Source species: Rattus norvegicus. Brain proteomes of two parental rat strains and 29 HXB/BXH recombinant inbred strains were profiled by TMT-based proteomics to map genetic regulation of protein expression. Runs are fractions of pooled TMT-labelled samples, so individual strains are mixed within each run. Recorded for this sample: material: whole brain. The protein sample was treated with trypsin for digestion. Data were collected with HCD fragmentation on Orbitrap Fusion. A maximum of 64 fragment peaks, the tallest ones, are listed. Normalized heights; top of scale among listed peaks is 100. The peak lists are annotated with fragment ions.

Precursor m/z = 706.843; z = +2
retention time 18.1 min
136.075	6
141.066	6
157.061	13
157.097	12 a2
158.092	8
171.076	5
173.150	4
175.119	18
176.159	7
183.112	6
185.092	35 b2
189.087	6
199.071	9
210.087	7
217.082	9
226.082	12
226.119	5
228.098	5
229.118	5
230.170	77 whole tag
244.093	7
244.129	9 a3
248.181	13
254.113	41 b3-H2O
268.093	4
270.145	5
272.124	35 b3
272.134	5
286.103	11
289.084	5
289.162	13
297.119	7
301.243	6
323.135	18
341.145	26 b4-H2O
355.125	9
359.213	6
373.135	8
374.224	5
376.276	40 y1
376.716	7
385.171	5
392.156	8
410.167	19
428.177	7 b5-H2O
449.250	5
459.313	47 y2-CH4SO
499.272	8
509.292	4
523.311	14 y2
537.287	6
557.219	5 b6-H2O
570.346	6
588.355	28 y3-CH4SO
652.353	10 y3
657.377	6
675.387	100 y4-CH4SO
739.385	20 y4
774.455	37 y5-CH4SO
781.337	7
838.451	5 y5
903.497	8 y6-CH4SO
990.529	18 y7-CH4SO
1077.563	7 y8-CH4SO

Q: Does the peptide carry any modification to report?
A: Yes. Mods: acetylation on the N-terminus, oxidation on M10 and a TMT 6/10/11-plex tag on K11.

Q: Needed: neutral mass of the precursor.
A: 1411.671 Da, the result of (m/z minus 1.00728) times 2.

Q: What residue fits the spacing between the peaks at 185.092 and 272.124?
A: Gap of 87.032 observed, consistent with residue mass 87.032 for serine (S).

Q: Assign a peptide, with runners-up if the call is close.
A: (+42.01)-AASSSEVSEM(+15.99)K(+229.16) [very strong, 99%]